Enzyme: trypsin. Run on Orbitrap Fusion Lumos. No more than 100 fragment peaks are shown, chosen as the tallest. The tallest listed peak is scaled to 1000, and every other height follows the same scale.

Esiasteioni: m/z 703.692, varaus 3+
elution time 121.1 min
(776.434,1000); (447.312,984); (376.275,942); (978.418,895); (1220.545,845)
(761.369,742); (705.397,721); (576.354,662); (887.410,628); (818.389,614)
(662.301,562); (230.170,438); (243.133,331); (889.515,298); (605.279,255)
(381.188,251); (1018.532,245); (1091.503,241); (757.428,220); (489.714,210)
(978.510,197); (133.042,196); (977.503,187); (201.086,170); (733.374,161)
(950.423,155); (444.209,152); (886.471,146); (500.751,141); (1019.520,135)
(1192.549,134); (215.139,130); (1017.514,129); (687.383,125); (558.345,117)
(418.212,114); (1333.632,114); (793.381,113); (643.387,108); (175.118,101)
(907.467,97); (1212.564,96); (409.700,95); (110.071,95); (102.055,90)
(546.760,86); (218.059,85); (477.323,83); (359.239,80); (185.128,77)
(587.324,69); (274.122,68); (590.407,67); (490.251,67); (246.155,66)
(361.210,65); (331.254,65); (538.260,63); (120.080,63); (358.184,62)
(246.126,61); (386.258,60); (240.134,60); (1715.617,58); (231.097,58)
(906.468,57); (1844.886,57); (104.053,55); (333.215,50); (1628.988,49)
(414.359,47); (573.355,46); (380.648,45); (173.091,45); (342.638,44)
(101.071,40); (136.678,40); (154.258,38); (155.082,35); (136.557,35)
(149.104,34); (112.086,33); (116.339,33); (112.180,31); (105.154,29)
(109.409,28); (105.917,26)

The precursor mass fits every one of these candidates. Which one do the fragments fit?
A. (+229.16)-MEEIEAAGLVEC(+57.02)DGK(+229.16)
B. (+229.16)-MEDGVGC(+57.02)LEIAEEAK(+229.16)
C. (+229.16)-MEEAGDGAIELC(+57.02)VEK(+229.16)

B, peptide (+229.16)-MEDGVGC(+57.02)LEIAEEAK(+229.16).

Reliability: high
Fragment assignments:
  376.275 y1+ +K(+229.16)
  447.312 y2+ +A
  576.354 y3+ +E
  705.397 y4+ +E
  776.434 y5+ +A
  889.515 y6+ +I
  361.210 b1+ +(+229.16)-M
  490.251 b2+ +E
  605.279 b3+ +D
  662.301 b4+ +G
  761.369 b5+ +V
  818.389 b6+ +G
  978.418 b7+ +C(+57.02)
  1091.503 b8+ +L
  1220.545 b9+ +E
  1333.632 b10+ +I
  558.345 y3-H2O+
  687.383 y4-H2O+
  333.215 a1+
  733.374 a5+
  950.423 a7+
  1192.549 a9+
  173.091 internal-AE-CO
  185.128 internal-IA
  201.086 internal-AE
  215.139 internal-LE-CO
  218.059 internal-GC(+57.02)
  243.133 internal-LE
  246.126 internal-C(+57.02)L-CO
  274.122 internal-C(+57.02)L
  102.055 immonium E
  104.053 immonium M
  133.042 immonium C(cam)
  230.170 tag ion